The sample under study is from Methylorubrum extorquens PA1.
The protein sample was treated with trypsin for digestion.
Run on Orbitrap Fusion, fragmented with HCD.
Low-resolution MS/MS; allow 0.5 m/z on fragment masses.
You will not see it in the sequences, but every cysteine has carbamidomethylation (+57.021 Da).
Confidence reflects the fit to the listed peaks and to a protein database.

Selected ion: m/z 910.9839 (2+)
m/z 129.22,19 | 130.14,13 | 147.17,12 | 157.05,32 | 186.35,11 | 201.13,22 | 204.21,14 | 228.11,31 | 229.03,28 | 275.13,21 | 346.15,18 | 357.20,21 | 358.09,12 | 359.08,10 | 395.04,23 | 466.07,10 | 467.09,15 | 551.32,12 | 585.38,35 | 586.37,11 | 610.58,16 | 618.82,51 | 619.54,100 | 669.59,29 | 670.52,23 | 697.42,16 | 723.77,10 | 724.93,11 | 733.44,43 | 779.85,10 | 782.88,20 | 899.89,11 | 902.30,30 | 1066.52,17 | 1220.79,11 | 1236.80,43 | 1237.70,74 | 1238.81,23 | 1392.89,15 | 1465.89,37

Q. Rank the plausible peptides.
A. {"VGAEPMPGNGELPILAAGK": 0.99}

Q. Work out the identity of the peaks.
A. a_2 or y_1-H2O (129.22); y_1 (147.17); b_2 (157.05); y_2 (204.21); b_3 (228.11); y_3 (275.13); y_4 (346.15); b_4 (357.20); b_6 (585.38); b_6 isotope (586.37); y_13++ (618.82); y_7 (669.59); prec-H2O++ (902.30); y_13 (1236.80)

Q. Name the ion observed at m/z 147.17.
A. The peak at m/z 147.17 is y_1: the last residue (K), charge 1+.

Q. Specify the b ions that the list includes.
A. b2, b3, b4 and b6.

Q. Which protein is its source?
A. Glutamate synthase subunit beta (KEC54_18005, A0AAX3WBY2), residues 270 to 288 (other genes whose proteins hold it: 1).